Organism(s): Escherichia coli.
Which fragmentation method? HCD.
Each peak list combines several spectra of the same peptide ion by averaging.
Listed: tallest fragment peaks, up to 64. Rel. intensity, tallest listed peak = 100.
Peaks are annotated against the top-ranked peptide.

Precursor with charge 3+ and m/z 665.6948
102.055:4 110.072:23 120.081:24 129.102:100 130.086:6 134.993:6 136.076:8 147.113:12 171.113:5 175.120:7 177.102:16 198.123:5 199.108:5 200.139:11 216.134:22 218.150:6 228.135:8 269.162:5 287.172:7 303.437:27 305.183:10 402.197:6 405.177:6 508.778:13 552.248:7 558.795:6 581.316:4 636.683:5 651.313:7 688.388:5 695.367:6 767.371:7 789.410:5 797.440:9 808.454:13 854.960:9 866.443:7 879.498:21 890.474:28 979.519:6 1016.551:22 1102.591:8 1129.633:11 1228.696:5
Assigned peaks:
y1 +K 147.11
y2 +A 218.15
y3 +S 305.18
y6 +NYL 695.37
y7 +L 808.45
y8 +A 879.50
y9 +H 1016.55
y9²⁺ 508.78
y10 +L 1129.63
y11 +V 1228.70
y12²⁺ +F 688.39
y14²⁺ +FA 797.44
y15²⁺ +D 854.96
y16²⁺ +A 890.47
y17³⁺ +K 636.68
b2 +SK 216.13
b3 +A 287.17
b4 +D 402.20
b7 +FAF 767.37
b8 +V 866.44
b9 +L 979.52
b10²⁺ +H 558.80
b14²⁺ 789.41
y1-H2O 129.10
y1-NH3 130.09
y2-H2O 200.14
b2-H2O 198.12
b2-NH3 199.11
b3-H2O 269.16
int(LN) 228.14
int(ADFA) 405.18
H immonium 110.07
F immonium 120.08
Y immonium 136.08
Top hit: SKADFAFVLHALNYLSAK (prob. 99%)
Mods: none | Calculated monoisotopic mass: 1994.0625 Da